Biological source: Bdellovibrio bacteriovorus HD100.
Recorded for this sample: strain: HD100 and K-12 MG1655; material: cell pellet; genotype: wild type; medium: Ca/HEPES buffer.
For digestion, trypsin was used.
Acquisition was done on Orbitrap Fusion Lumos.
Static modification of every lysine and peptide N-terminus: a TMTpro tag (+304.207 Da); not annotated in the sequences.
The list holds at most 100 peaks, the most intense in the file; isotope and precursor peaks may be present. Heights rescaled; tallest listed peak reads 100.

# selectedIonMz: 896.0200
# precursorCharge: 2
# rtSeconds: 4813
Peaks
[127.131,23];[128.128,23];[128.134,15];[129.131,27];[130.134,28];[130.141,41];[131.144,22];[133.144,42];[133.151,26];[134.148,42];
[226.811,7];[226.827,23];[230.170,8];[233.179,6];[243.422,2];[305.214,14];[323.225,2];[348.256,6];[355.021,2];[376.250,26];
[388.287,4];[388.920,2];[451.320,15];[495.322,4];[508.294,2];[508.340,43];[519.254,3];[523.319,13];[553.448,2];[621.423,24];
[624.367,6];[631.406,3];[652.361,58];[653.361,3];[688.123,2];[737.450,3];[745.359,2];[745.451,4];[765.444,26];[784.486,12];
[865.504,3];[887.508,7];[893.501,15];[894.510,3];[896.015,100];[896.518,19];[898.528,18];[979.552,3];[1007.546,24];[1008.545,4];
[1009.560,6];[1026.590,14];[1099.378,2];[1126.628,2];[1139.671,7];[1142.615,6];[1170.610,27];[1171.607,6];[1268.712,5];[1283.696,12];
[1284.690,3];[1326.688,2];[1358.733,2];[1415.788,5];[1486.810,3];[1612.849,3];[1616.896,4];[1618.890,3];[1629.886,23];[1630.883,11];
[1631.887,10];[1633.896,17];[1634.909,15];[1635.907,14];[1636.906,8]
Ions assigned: y1 +K = 451.320, y2 +G = 508.340, y3 +I = 621.423, y4 +Y = 784.486, y5 +N = 898.528, y6 +Q = 1026.590, y7 +I = 1139.671, y8 +E = 1268.712, y9 +F = 1415.788, b1 +A = 376.250, b2 +F = 523.319, b3 +E = 652.361, b4 +I = 765.444, b5 +Q = 893.501, b6 +N = 1007.546, b7 +Y = 1170.610, b8 +I = 1283.696, y6-NH3 = 1009.560, a1 = 348.256, a2 = 495.322, a3 = 624.367, a4 = 737.450, a5 = 865.504, a6 = 979.552, a7 = 1142.615, p-NH3++ = 887.508, p++ = 896.015, internal IQNY = 519.254, tag ion = 305.214, reporter ion = 127.131, reporter ion = 128.128, reporter ion = 128.134, reporter ion = 129.131, reporter ion = 130.134, reporter ion = 130.141, reporter ion = 131.144, reporter ion = 133.144, reporter ion = 133.151, reporter ion = 134.148, b3 isotope = 653.361, b5 isotope = 894.510, p++ isotope = 896.518, b6 isotope = 1008.545, b7 isotope = 1171.607, b8 isotope = 1284.690
Peptide matches:
1. AFEIQNYIGK (confidence 99%)
Modifications: only the fixed ones | Chemical formula: C71[13C]14H133N15[15N]4O22 | Explained intensity: 81% | Backbone bonds with an ion: 9 of 9 | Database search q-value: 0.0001 | Species: Bdellovibrio bacteriovorus | Order not fixed by the main ion series: none